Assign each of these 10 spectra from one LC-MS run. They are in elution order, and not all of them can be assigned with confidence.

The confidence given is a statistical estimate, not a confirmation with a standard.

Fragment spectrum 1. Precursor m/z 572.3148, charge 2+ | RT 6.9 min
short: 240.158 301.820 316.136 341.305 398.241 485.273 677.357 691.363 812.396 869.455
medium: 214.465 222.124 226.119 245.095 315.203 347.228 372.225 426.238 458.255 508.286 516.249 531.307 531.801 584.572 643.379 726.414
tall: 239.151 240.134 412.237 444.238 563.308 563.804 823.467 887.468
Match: QKPM[Oxidation]AK[Lactyl]GPAK - 85%
Calculated mass: 1142.6118 Da
Bonds covered: 5 of 9
Fragment ions: 239.15 [b2-H2O], 823.47 [y8-CH4SO], 887.47 [y8], 444.24 [y8^2], 240.13 [b2-NH3], 563.80 [precursor-NH3^2], 563.31 [precursor-H2O^2], 412.24 [y8-CH4SO^2], 372.23 [y4], 643.38 [y6], 426.24 [internal-AK[Lactyl]GP], 726.41 [y7-CH4SO], 226.12 [internal-GPA], 315.20 [y3], 508.29 [y9^2], 516.25 [internal-PM[Oxidation]AK[Lactyl]], 245.10 [internal-PM[Oxidation]], 812.40 [b7-NH3]

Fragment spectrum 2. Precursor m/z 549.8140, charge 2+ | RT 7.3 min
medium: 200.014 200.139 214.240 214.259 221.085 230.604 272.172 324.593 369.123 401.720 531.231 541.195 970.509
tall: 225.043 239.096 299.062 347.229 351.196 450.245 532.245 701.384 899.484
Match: KAPTPQEK[Lactyl]K - 70% or KAPTPQEKK[Lactyl] - 20%
The peaks do not settle the modification site.
Fragment ions for the leading candidate: 701.38 [y5], 899.48 [y7], 347.23 [y2], 351.20 [y5^2], 450.25 [y7^2], 200.14 [b2], 401.72 [y6^2]

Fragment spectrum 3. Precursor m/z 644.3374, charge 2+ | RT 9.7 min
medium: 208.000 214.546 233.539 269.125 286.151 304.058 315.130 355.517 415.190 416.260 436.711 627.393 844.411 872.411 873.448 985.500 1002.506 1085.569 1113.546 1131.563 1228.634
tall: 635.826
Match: REEQK[Lactyl]ELQR - 70%
Fragment ions: 635.83 [precursor-NH3^2], 872.41 [b6], 1113.55 [b8], 1131.56 [y8], 416.26 [y3], 985.50 [b7], 1002.51 [y7], 286.15 [b2], 844.41 [a6], 269.13 [b2-NH3], 415.19 [b3], 436.71 [b6^2]

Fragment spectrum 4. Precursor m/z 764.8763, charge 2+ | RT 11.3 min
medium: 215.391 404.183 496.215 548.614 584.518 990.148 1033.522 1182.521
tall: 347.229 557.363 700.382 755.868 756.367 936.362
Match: QETHC[Carbamidomethyl]QSTPLK[Lactyl]K - 40%
Fragment ions: 756.37 [precursor-NH3^2], 347.23 [y2], 755.87 [precursor-H2O^2], 557.36 [y4], 1182.52 [b10], 496.22 [b4]

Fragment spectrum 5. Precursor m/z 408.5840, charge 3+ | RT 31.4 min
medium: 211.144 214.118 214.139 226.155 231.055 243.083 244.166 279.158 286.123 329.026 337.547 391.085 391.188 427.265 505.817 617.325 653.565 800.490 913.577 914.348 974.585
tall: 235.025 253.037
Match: GGVPLVKEK[Lactyl]PK - 20% or GGVPLVK[Lactyl]EKPK - 20%
The peaks do not settle the modification site.
Fragment ions for the leading candidate: 505.82 [y8^2], 244.17 [y2], 226.16 [y2-H2O], 800.49 [y6], 214.12 [b3], 913.58 [y7], 337.55 [y8^3]

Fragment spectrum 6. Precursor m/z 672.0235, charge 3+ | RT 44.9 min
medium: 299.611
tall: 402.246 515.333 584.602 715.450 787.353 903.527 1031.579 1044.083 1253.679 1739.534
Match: KEGNTEQPVQTSK[Lactyl]IGLGR - 40%
Fragment ions: 1031.58 [y9], 402.25 [y4], 787.35 [b7], 903.53 [y8], 515.33 [y5], 715.45 [y6]

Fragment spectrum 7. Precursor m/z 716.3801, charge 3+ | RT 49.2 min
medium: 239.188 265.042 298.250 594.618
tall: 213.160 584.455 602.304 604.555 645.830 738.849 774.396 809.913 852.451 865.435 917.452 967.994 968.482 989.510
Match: VITSQAGK[Lactyl]GLMHHLNNAQR - 40%
Fragment ions: 967.99 [y17^2], 213.16 [b2], 809.91 [y14^2], 865.44 [y15-NH3^2], 774.40 [y13^2], 602.30 [y5], 645.83 [y11^2], 917.45 [y16^2], 989.51 [y8], 852.45 [y7]

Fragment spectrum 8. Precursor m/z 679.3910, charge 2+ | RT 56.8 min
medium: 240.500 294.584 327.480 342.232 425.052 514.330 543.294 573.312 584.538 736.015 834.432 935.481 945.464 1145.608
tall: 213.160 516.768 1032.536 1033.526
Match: IVLPTEK[Lactyl]TTGAR - 30%
Fragment ions: 1032.54 [y9], 213.16 [b2], 516.77 [y9^2], 935.48 [y8], 1145.61 [y10], 573.31 [y10^2], 834.43 [y7]

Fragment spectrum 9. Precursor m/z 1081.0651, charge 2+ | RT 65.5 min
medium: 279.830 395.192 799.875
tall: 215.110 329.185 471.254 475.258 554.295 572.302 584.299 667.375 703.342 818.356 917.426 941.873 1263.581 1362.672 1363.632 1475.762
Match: AAQK[Lactyl]TLLVSTSAVDNNEAQK with an M+1 precursor - 40%
Fragment ions: 1263.58 [y12], 667.38 [b6-H2O], 471.25 [b4], 1362.67 [y13], 818.36 [y7], 1475.76 [y14], 554.30 [b5-H2O], 329.19 [y3-NH3], 917.43 [y8], 703.34 [y6], 475.26 [y4], 572.30 [b5]

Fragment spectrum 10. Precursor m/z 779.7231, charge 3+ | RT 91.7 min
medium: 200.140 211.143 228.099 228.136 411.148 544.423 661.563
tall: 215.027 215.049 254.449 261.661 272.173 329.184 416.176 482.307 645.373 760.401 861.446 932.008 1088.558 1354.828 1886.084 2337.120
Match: SSSTAPEM[Oxidation]K[Lactyl]QINLTDYPIPR with an M+1 precursor - 40%
Fragment ions: 645.37 [y5], 482.31 [y4], 272.17 [y2], 861.45 [y7], 329.18 [internal-K[Lactyl]Q], 760.40 [y6], 1088.56 [y9], 416.18 [b5-H2O], 211.14 [internal-PI], 200.14 [internal-IN-CO], 228.14 [internal-IN]

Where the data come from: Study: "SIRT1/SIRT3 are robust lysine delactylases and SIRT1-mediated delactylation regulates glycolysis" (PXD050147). The analysed material came from Homo sapiens. Sample conditions: strain: HepG2; material: cells; health: hepatoblastoma; genotype: SIRT1 knockout; extract: lysine lactylation peptide enrichment (pan anti-Kla). Cleaved with trypsin. These are HCD spectra acquired on Q Exactive HF.